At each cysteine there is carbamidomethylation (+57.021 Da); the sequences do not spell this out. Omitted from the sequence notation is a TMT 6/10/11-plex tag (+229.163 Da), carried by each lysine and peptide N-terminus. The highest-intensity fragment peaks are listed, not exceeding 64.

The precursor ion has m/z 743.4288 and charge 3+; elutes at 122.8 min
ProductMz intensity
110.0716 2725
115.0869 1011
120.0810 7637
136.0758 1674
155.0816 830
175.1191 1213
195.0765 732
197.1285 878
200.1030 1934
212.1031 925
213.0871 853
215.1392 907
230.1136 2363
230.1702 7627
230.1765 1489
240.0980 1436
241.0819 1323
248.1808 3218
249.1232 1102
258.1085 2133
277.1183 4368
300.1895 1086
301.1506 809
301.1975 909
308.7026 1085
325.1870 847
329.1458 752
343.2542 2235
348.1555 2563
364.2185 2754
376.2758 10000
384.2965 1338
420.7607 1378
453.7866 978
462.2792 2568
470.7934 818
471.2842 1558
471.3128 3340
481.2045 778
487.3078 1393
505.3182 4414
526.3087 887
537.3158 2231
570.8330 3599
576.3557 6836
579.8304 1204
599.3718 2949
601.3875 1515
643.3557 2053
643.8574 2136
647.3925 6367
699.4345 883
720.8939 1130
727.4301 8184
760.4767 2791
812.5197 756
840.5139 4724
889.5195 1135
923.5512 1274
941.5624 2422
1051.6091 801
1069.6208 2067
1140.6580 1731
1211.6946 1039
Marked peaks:
197.1285 → int. LT-H2O
200.1030 → int. QA
212.1031 → int. TQ-H2O
215.1392 → int. LT
230.1136 → int. TQ
230.1702 → intact tag
240.0980 → int. QE-H2O
258.1085 → int. QE
301.1506 → int. TQA
329.1458 → int. AQE
343.2542 → b_1
376.2758 → y_1
471.3128 → b_2
487.3078 → y_2-H2O
505.3182 → y_2
576.3557 → y_3
599.3718 → b_3
647.3925 → y_4
699.4345 → a_4
727.4301 → b_4
760.4767 → y_5
812.5197 → a_5
840.5139 → b_5
889.5195 → y_6
923.5512 → b_6-H2O
941.5624 → b_6
1051.6091 → b_7-H2O
1069.6208 → b_7
1140.6580 → b_8
1211.6946 → b_9
Assignment: LQQQLTQAAQELAAEK
Confidence: 0.99
Modifications: only the fixed ones
Intensity explained: 58%
Bond coverage: 15 of 15
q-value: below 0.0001
Source protein: Early endosome antigen 1 (EEA1, Q15075)
Taxon: Homo sapiens
Stretches of unproven order: none

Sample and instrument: Sample from Homo sapiens. Recorded for this sample: run type: fraction series; material: cells; fraction: 4. The digestion used trypsin. Acquisition: HCD on Q Exactive HF.